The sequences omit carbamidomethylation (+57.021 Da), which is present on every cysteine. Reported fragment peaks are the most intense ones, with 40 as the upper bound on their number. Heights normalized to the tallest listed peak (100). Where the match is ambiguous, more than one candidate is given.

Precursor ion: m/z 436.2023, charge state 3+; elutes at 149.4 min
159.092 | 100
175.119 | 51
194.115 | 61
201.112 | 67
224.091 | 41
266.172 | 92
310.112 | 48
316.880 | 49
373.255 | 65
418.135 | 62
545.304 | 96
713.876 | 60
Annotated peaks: {"159.092": "imm. W", "175.119": "y1", "224.091": "b4^2+", "310.112": "b3", "373.255": "y3", "545.304": "y5"}
Interpretation: HGDHEWGDVVR
Match confidence: 0.99
Modified residues: none | Precursor mass error: +0.0 ppm | From protein: Glutamate/glutamine/aspartate/asparagine ABC transporter, periplasmic substrate-binding protein (SPO0519, Q5LW24) | Position in protein: 272-282 | Precursor neutral mass: 1305.585 Da

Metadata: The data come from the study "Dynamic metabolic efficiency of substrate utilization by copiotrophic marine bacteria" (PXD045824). Species in the dataset: Alteromonas macleodii and Ruegeria pomeroyi DSS-3. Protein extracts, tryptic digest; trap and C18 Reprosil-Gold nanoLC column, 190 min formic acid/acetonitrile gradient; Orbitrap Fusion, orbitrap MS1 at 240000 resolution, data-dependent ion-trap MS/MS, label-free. The sample: strain: DSS-3; material: cells; medium: acetate. Digestion of the proteins employed trypsin. The peptides were measured on Orbitrap Fusion.